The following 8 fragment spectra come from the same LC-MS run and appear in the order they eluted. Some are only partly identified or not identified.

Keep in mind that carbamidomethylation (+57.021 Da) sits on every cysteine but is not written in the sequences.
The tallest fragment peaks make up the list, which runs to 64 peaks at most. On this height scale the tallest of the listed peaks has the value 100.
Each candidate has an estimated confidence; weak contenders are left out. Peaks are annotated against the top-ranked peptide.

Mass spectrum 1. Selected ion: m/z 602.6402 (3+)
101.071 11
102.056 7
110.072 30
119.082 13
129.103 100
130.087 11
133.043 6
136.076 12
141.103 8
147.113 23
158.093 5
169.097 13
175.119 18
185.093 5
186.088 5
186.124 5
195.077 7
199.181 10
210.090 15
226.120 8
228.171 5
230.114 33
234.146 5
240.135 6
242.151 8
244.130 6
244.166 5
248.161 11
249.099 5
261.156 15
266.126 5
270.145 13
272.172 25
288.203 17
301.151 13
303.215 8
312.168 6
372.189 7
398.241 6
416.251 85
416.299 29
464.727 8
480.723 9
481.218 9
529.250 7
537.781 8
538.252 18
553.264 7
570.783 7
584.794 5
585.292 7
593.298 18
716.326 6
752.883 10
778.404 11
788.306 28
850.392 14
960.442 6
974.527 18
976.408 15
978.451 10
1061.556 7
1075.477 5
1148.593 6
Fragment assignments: 175.119 is y1 +R; 303.215 is y2 +K; 778.404 is y7; 974.527 is y9 +PV; 1061.556 is y10 +S; 1148.593 is y11 +S; 752.883 is y15^2; 230.114 is b2 +TQ; 301.151 is b3 +A; 158.093 is y1-NH3; 553.264 is b6-NH3; 101.071 is Q immonium; 102.056 is E immonium
Proposed sequence: TQAPATSSSPVTSASEKR isolated at M+1
Confidence in the match: high, 90%
Backbone bonds with an ion: 8 of 17; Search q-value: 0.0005; Source protein: Elongation factor 1-delta-like isoform X2 (LOC116290423, A0A6P8HCE4); Precursor neutral mass: 1804.899 Da (M+1 peak)

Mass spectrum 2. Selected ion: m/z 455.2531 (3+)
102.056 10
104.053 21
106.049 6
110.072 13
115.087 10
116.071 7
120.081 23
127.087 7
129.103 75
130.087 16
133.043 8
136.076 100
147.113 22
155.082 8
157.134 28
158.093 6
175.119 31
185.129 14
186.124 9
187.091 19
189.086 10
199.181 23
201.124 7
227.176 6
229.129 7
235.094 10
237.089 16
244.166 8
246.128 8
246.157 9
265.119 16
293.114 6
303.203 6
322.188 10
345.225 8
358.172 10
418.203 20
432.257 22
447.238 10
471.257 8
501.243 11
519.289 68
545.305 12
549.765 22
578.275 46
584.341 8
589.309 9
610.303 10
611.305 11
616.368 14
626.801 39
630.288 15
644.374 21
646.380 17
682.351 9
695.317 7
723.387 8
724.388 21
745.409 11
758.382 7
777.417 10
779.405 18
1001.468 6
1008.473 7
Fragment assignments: 175.119 is y1 +R; 246.157 is y2 +A; 345.225 is y3 +V; 432.257 is y4 +S; 519.289 is y5 +S; 682.351 is y6 +Y; 779.405 is y7 +P; 1008.473 is y9 +ND; 227.176 is b2 +IL; 584.341 is b5 +KND; 158.093 is y1-NH3; 229.129 is y2-NH3; 199.181 is a2; 358.172 is internal-KND; 471.257 is internal-LKND; 136.076 is Y immonium
Proposed sequence: ILKNDPYSSVAR isolated at M+1
Confidence in the match: very high, 99%
Backbone bonds with an ion: 9 of 11; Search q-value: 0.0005; Source protein: Vinculin (LOC116293823, A0A6P8HPZ5); Precursor neutral mass: 1362.737 Da (M+1 peak)

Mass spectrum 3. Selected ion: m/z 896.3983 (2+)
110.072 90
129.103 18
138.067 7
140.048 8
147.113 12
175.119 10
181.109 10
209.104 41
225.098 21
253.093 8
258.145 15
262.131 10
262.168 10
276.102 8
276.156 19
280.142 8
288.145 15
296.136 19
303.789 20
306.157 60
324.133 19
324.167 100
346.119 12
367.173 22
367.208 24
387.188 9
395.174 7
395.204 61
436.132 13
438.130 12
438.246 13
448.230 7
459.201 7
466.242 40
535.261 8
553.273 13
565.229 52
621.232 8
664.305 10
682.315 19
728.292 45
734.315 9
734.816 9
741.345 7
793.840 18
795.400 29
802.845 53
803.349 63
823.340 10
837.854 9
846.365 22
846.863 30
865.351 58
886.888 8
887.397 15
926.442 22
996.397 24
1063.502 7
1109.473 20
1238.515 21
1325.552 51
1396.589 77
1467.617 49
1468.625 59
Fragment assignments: 147.113 is y1 +K; 276.156 is y2 +E; 565.229 is y4 +CE; 728.292 is y5 +Y; 865.351 is y6 +H; 996.397 is y7 +M; 1109.473 is y8 +L; 1238.515 is y9 +E; 1325.552 is y10 +S; 1396.589 is y11 +A; 1467.617 is y12 +A; 734.315 is y12^2; 802.845 is y13^2 +H; 846.365 is y14^2 +S; 324.167 is b3 +VSH; 395.204 is b4 +A; 466.242 is b5 +A; 553.273 is b6 +S; 682.315 is b7 +E; 795.400 is b8 +L; 926.442 is b9 +M; 1063.502 is b10 +H; 129.103 is y1-H2O; 258.145 is y2-H2O; 387.188 is y3-H2O; 793.840 is y13-H2O^2; 837.854 is y14-NH3^2; 306.157 is b3-H2O; 448.230 is b5-H2O; 535.261 is b6-H2O; 664.305 is b7-H2O; 367.208 is a4; 438.246 is a5; 886.888 is parent-H2O^2; 181.109 is internal-HA-CO; 209.104 is internal-HA; 225.098 is internal-SH; 280.142 is internal-HAA; 296.136 is internal-SHA; 367.173 is internal-SHAA; 110.072 is H immonium; 734.816 is y12^2 M+1; 803.349 is y13^2 M+1; 846.863 is y14^2 M+1; 887.397 is parent-H2O^2 M+1; 1468.625 is y12 M+1
Proposed sequence: VSHAASELMHYCEEK isolated at M+1
Confidence in the match: very high, 99%
Backbone bonds with an ion: 13 of 14; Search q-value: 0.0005; Source protein: Guanine nucleotide-binding protein subunit gamma (LOC116308490, A0A6P8JEE8); Precursor neutral mass: 1790.782 Da (M+1 peak)

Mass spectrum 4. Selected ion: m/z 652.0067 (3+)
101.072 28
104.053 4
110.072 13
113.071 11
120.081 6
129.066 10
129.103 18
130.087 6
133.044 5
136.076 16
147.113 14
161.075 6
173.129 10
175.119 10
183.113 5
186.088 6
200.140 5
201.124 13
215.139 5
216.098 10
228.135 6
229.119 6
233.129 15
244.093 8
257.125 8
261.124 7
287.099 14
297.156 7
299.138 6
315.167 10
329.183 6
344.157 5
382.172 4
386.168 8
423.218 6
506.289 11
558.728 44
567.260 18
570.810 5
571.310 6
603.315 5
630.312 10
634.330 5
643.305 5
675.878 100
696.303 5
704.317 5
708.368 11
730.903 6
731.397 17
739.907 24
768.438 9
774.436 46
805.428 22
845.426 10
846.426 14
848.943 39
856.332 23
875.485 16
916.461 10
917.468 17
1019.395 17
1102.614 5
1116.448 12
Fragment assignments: 175.119 is y1 +R; 768.438 is y8; 506.289 is y10^2 +SR; 570.810 is y11^2 +E; 675.878 is y13^2 +PI; 739.907 is y14^2 +Q; 805.428 is y15^2 +M; 848.943 is y16^2 +S; 129.066 is b2 +AG; 257.125 is b3 +Q; 344.157 is b4 +S; 730.903 is y14-H2O^2; 731.397 is y14-NH3^2; 101.072 is a2; 216.098 is internal-GAS; 329.183 is internal-GASL; 104.053 is M immonium; 571.310 is y11^2 M+1
Proposed sequence: AGQSMQPIESRPGASLAPR isolated at M+1
Confidence in the match: very high, 99%
Backbone bonds with an ion: 9 of 18; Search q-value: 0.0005; Source protein: Uncharacterized protein LOC116301037 (LOC116301037, A0A6P8IGJ0); Precursor neutral mass: 1952.998 Da (M+1 peak)

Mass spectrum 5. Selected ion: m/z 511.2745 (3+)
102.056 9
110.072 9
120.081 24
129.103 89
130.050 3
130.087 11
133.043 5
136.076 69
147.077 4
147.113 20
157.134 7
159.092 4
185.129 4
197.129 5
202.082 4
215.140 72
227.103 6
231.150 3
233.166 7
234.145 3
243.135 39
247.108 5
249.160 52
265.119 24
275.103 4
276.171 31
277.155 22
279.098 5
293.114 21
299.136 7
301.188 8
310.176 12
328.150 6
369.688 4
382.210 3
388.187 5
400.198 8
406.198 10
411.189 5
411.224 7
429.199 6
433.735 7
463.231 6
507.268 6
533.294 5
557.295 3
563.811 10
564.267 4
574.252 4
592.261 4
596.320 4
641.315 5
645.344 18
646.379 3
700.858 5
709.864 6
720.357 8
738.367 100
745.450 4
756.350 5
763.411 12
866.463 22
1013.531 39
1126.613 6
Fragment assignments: -
Proposed sequence: no reliable match
Precursor neutral mass: 1530.802 Da

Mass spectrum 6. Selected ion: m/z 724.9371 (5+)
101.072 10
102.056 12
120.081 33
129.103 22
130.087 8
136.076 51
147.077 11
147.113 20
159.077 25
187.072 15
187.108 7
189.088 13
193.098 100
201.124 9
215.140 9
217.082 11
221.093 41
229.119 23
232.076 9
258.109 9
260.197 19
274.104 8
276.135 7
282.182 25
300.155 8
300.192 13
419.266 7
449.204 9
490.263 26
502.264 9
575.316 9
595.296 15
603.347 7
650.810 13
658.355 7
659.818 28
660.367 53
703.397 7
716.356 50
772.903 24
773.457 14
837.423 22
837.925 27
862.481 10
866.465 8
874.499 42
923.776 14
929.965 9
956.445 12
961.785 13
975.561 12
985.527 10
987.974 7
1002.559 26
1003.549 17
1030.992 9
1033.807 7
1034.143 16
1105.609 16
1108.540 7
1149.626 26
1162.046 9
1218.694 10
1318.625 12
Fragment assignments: 147.113 is y1 +K; 260.197 is y2 +I; 703.397 is y6; 866.465 is y7 +Y; 502.264 is y8^2 +H; 595.296 is y10^2 +AD; 1318.625 is y11 +E; 659.818 is y11^2; 716.356 is y12^2 +I; 772.903 is y13^2 +L; 837.423 is y14^2 +E; 929.965 is y16^2 +GQ; 1030.992 is y18^2 +SD; 1162.046 is y20^2 +FN(deam); 923.776 is y24^3; 1034.143 is y27^3 +SED; 221.093 is b2 +GY; 449.204 is b4 +ID; 129.103 is y1-H2O; 130.087 is y1-NH3; 650.810 is y11-H2O^2; 193.098 is a2; 159.077 is internal-AS; 187.072 is internal-DA; 189.088 is internal-SE-CO; 201.124 is internal-ID-CO; 217.082 is internal-SE; 229.119 is internal-ID; 258.109 is internal-QE; 274.104 is internal-DAS; 300.155 is internal-IDA; 101.072 is Q immonium; 102.056 is E immonium; 120.081 is F immonium; 136.076 is Y immonium; 837.925 is y14^2 M+1
Proposed sequence: GYIDASEDGFNKFN(deam)SDGQELIEADHYAKDEIK isolated at M+1
Confidence in the match: low, 50%
Competing matches: GYIDASEDGFNKFNSDGQELIEADHYAKDEIK isolated at M+2 - very low, 30%; GYIDASEDGFN(deam)KFNSDGQELIEADHYAKDEIK isolated at M+1 - very low, 10%
Source protein: Spectrin alpha chain, non-erythrocytic 1-like (LOC116308157, A0A6P8J9G7); Precursor neutral mass: 3619.649 Da (M+1 peak)

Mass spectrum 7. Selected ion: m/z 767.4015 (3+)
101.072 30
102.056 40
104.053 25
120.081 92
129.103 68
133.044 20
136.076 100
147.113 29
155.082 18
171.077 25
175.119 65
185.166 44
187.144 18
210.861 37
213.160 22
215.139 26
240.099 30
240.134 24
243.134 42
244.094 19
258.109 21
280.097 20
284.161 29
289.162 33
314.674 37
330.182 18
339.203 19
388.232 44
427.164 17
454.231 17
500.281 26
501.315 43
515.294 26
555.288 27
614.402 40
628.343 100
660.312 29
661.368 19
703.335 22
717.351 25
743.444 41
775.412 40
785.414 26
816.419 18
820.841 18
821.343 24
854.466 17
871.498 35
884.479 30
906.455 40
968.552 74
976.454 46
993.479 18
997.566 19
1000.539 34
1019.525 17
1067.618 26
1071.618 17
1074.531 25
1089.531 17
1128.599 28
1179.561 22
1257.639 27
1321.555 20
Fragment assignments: 175.119 is y1 +R; 289.162 is y2 +N; 388.232 is y3 +V; 501.315 is y4 +L; 614.402 is y5 +L; 743.444 is y6 +E; 871.498 is y7 +Q; 1000.539 is y8 +E; 1128.599 is y9 +Q; 1257.639 is y10 +E; 854.466 is y7-NH3; 240.134 is b2-H2O; 339.203 is b3-H2O; 454.231 is b4-H2O; 284.161 is b5-H2O^2; 102.056 is a1; 101.072 is Q immonium
Proposed sequence: EKVDLENTLEQEQELLVNR isolated at M+1
Confidence in the match: very high, 98%
Backbone bonds with an ion: 10 of 18; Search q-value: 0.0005; Source protein: Coiled-coil domain-containing protein 6-like isoform X1 (LOC116288237, A0A6P8H624); Precursor neutral mass: 2299.183 Da (M+1 peak)

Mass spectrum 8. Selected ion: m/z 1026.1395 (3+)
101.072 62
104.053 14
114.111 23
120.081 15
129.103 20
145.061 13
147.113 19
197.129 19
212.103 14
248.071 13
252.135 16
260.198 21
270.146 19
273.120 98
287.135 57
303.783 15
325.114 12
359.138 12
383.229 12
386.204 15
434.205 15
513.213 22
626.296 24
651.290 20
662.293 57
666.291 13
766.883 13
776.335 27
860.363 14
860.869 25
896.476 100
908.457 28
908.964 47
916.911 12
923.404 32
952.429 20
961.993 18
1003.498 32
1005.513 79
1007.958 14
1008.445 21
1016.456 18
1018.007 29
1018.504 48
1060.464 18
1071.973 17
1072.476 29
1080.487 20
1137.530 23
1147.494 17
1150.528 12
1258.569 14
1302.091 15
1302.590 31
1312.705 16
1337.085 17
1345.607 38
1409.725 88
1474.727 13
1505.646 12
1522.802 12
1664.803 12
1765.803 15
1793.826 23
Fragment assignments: 662.293 is y5; 776.335 is y6 +N; 923.404 is y7 +F; 1060.464 is y8 +H; 1147.494 is y9 +S; 860.363 is y14^2; 916.911 is y15^2 +L; 952.429 is y16^2 +A; 1016.456 is y17^2 +Q; 1080.487 is y18^2 +Q; 1258.569 is y21^2 +NEL; 1302.091 is y22^2 +S; 1345.607 is y23^2 +S; 145.061 is b2 +SG; 273.120 is b3 +Q; 386.204 is b4 +I; 1150.528 is b21^2; 1071.973 is y18-NH3^2; 1337.085 is y23-NH3^2; 101.072 is Q immonium; 120.081 is F immonium; 860.869 is y14^2 M+1; 1072.476 is y18-NH3^2 M+1; 1302.590 is y22^2 M+1
Proposed sequence: SGQISSNELQQALTNGNWSHFNPETCR isolated at M+1
Confidence in the match: very high, 99%
Backbone bonds with an ion: 15 of 26; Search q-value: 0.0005; Source protein: Programmed cell death protein 6-like (LOC116288238, A0A6P8HE77); Precursor neutral mass: 3075.397 Da (M+1 peak)

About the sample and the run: The sample originates from Actinia fragacea. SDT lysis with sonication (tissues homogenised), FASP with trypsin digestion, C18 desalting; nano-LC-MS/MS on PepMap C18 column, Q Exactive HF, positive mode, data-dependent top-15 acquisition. The sample: extract: SDT buffer protein extract, trypsin digest. Protease used: trypsin. Spectra were recorded on Q Exactive HF using HCD fragmentation.